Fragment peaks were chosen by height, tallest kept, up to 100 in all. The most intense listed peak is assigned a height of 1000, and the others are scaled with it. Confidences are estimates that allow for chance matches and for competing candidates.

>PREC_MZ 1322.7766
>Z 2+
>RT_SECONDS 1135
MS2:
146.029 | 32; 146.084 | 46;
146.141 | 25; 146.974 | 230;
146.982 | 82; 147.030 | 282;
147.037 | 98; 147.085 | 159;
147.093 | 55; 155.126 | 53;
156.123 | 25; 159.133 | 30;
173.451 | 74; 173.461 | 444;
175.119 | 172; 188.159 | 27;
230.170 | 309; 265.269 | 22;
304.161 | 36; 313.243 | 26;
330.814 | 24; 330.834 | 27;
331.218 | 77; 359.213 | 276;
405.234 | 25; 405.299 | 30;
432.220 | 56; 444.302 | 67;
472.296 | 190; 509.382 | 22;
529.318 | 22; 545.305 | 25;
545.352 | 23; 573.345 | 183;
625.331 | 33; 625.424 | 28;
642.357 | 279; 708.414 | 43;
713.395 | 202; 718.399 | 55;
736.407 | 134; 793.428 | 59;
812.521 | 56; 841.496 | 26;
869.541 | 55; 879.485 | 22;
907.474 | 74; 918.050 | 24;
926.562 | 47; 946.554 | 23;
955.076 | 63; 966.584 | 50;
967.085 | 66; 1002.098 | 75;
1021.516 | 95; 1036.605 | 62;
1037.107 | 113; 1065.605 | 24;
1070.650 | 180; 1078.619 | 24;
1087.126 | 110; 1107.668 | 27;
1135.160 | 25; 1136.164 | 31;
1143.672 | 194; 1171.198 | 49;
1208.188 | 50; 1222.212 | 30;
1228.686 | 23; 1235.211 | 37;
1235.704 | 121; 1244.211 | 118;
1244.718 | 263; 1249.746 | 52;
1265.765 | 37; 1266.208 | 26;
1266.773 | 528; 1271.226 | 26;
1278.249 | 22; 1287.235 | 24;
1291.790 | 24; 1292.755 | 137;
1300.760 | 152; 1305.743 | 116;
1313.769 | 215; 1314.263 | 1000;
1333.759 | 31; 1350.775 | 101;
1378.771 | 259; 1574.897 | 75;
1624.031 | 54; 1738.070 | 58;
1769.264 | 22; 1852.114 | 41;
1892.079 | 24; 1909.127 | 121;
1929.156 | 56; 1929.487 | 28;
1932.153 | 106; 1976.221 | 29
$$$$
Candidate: (tmt)-EITYGNNK(tmt)PVK(tmt)APLQER
Match confidence: confident, 99%
Calculated mass: 2643.5317 Da; Mass error: +2.6 ppm; Explained intensity: 65%; Bonds covered: 15 of 16; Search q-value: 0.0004; Protein: Acrosin (ACR, P10323)
Peak assignments: 175.119 [y1] | 230.170 [whole tag] | 304.161 [y2] | 331.218 [a1] | 359.213 [b1] | 432.220 [y3] | 444.302 [a2] | 472.296 [b2] | 545.305 [y4] | 545.352 [a3] | 573.345 [b3] | 625.331 [y5-17] | 625.424 [internal PVK(tmt)A] | 642.357 [y5] | 708.414 [a4] | 713.395 [y6] | 718.399 [b4-18] | 736.407 [b4] | 793.428 [b5] | 812.521 [y10(2+)] | 869.541 [y11(2+)] | 907.474 [b6] | 918.050 [y12-17(2+)] | 926.562 [y12(2+)] | 946.554 [y13-17(2+)] | 955.076 [y13(2+)] | 966.584 [b11(2+)] | 967.085 [b11(2+) isotope] | 1002.098 [b12(2+)] | 1021.516 [b7] | 1036.605 [y14(2+)] | 1037.107 [y14(2+) isotope] | 1070.650 [y7] | 1078.619 [y15-17(2+)] | 1087.126 [y15(2+)] | 1135.160 [y16-17(2+)] | 1143.672 [y16(2+)] | 1171.198 [b15(2+)] | 1249.746 [y9-17] | 1266.773 [y9] | 1313.769 [precursor-18(2+)] | 1314.263 [precursor-17(2+)] | 1350.775 [a8] | 1378.771 [b8] | 1574.897 [b10] | 1624.031 [y10] | 1738.070 [y11] | 1852.114 [y12] | 1909.127 [y13] | 1932.153 [b11]

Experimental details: Source species: Homo sapiens. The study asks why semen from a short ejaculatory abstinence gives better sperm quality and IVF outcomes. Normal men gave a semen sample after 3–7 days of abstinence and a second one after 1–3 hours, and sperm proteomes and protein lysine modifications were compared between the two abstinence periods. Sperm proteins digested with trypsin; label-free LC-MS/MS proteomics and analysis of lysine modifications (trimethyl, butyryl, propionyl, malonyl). Enzymatic digestion was performed using trypsin. Instrument = Orbitrap Fusion; fragmentation = HCD.